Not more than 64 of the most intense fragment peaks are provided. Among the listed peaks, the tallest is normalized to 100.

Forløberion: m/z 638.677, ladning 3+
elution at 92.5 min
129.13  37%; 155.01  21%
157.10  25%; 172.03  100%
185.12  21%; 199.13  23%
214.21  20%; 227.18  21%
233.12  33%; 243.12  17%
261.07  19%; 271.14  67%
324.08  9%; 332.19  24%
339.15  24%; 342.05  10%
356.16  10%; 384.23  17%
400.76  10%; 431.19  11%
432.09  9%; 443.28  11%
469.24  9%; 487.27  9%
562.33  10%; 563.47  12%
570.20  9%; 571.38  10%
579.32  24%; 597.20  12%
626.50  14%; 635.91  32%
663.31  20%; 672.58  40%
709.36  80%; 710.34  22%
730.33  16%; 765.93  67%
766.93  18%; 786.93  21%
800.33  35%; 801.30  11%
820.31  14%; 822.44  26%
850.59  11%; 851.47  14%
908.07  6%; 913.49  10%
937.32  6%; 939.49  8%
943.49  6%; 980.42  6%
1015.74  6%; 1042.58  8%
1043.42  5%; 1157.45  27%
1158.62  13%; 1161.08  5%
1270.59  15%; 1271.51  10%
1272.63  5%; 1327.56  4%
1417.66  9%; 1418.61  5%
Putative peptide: GNVILFIDELHTMVGAGK (0.99)
Mods: none
Chemical formula: C86H140N22O25S
Share of listed intensity explained: 62%
Backbone bonds with an ion: 14 of 17
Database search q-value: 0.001
Neutral mass: 1913.009 Da
Peak assignments: 332.19 = y4; 431.19 = y5; 562.33 = y6; 663.31 = y7; 800.33 = y8; 400.76 = y8++; 913.49 = y9; 1042.58 = y10; 1157.45 = y11; 579.32 = y11++; 1270.59 = y12; 635.91 = y12++; 1417.66 = y13; 709.36 = y13++; 765.93 = y14++; 822.44 = y15++; 172.03 = b2; 271.14 = b3; 384.23 = b4; 626.50 = b11++; 820.31 = b15++; 129.13 = y1-H2O; 155.01 = b2-NH3; 243.12 = a3; 356.16 = a4; 469.24 = a5; 801.30 = y8 iso1; 1043.42 = y10 iso1; 1158.62 = y11 iso1; 1271.51 = y12 iso1; 1418.61 = y13 iso1

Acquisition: Proteins were cut into peptides with trypsin. The instrument in this experiment was Orbitrap Fusion; ions were fragmented by HCD. Fragment tolerance: 0.5 m/z.